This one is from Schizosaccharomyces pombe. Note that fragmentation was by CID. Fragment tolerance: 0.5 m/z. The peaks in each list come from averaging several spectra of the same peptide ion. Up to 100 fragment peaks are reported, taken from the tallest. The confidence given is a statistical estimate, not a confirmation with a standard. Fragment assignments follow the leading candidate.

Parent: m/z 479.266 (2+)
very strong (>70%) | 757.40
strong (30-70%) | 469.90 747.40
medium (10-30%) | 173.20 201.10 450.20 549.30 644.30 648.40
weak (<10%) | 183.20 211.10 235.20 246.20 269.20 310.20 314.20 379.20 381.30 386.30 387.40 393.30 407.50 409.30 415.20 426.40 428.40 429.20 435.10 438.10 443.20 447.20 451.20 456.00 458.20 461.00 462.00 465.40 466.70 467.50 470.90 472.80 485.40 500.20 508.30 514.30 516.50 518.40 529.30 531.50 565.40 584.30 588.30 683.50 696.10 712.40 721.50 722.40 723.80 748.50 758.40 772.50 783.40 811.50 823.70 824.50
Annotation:
y_2	246.20
y_4	458.20
y_5	529.30
y_6	644.30
y_7	757.40
y_7++	379.20
b_2	201.10
b_3	314.20
b_4	429.20
b_5	500.20
b_7	712.40
b_2-H2O	183.20
a_2	173.20
prec-H2O++	469.90
y_7 13C	758.40
Match: TVLDAPDVK (0.99)
Formula: C42H72N10O15
Bonds covered: 5 of 8
Protein's organism: Schizosaccharomyces pombe
Residues whose order the peaks leave open: T1-V2, P6-D7, V8-K9